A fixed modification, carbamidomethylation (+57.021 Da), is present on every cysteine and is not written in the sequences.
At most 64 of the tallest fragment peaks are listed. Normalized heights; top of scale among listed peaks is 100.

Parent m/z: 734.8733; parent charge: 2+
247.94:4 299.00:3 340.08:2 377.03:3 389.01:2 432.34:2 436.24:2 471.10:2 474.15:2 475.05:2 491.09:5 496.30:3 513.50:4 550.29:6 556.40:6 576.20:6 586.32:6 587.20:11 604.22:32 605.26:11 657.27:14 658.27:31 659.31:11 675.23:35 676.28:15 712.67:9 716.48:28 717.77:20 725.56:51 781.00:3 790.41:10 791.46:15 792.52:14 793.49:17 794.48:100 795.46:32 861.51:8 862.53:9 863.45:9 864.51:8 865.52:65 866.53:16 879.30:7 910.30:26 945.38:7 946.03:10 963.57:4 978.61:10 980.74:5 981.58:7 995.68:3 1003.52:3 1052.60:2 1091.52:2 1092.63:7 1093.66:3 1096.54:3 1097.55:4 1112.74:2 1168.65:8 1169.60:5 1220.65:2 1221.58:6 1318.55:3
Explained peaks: y4 436.24; y5 +N 550.29; y7 +PF 794.48; y8 +A 865.52; y9 +L 978.61; y10 +N 1092.63; y11 +E 1221.58; b2 +SC 247.94; b3 +E 377.03; b4 +N 491.09; b5 +L 604.22; b6 +A 675.23; b12 1318.55; b4-NH3 474.15; b5-H2O 586.32; b5-NH3 587.20; b6-H2O 657.27; b6-NH3 658.27; a5 576.20; precursor-H2O(2+) 725.56; b5 isotope 605.26; b6-NH3 isotope 659.31; b6 isotope 676.28; y7 isotope 795.46; y8 isotope 866.53; y10 isotope 1093.66
Possible peptides:
1) SCENLAPFNTALK(+4) [confident, 99%]
Modified residues: a SILAC label on K13; Theoretical neutral mass: 1467.7330 Da; Matched intensity: 64%; Backbone bonds with an ion: 8 of 12; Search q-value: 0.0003; From protein: Aminoacyl tRNA synthase complex-interacting multifunctional protein 2 (AIMP2, Q13155); Location: 305-317; Order not shown by the fragments: S1-C2, P7-F8, T10-L12

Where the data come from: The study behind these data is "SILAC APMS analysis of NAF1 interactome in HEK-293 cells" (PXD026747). The sample analysed here came from Homo sapiens. Affinity purification of GFP-tagged H/ACA RNP proteins (NAF1, NHP2, GAR1) from inducible HEK293 cells with SILAC labelling against control cells without the tagged protein. The aim is to map the interactome and the assembly intermediates of box H/ACA RNPs. Sample conditions: strain: Flp-In T-REx 293; material: cells; time: 3 h induction. Protease used: trypsin. Which instrument? LTQ Orbitrap Elite. Fragment masses are of low resolution, good to about 0.5 m/z.